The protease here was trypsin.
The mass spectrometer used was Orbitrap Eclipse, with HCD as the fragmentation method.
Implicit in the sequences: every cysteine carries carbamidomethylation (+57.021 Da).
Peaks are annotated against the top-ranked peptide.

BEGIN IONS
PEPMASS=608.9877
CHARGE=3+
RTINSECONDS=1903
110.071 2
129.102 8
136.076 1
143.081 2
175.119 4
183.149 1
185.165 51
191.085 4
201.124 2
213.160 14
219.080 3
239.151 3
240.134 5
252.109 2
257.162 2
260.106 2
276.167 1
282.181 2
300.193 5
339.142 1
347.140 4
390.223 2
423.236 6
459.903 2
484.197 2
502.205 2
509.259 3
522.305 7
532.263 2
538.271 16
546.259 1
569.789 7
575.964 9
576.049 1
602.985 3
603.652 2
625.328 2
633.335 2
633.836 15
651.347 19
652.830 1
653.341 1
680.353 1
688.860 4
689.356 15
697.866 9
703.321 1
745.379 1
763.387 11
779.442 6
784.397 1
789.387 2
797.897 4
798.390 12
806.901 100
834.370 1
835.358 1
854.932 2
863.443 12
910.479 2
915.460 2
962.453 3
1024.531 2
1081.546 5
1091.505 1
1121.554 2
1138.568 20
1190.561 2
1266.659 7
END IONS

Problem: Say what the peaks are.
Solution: y_1 at 175.119; y_2 at 276.167; y_3 at 423.236; y_4 at 522.305; y_5 at 651.347; y_6 at 779.442; y_6^2 at 390.223; y_7 at 910.479; y_8 at 1024.531; y_9 at 1081.546; y_10 at 1138.568; y_10^2 at 569.789; y_11 at 1266.659; y_11^2 at 633.836; y_12^2 at 697.866; y_13^2 at 763.387; y_13^3 at 509.259; y_14^2 at 806.901; y_14^3 at 538.271; y_15^2 at 863.443; y_15^3 at 575.964; b_2 at 213.160; b_3 at 300.193; y_5-18 at 633.335; y_11-17^2 at 625.328; y_12-18^2 at 688.860; y_12-17^2 at 689.356; y_14-18^2 at 797.897; y_14-17^2 at 798.390; y_15-17^2 at 854.932; b_3-18 at 282.181; b_8-17 at 784.397; a_2 at 185.165; prec-18^3 at 602.985; internal SM-28 at 191.085; internal IS at 201.124; internal SM at 219.080; internal QK at 257.162; internal MQ at 260.106; internal SMQ at 347.140

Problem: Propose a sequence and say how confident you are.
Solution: VISMQKGGNMKEVFTR
Conf.: high, 99%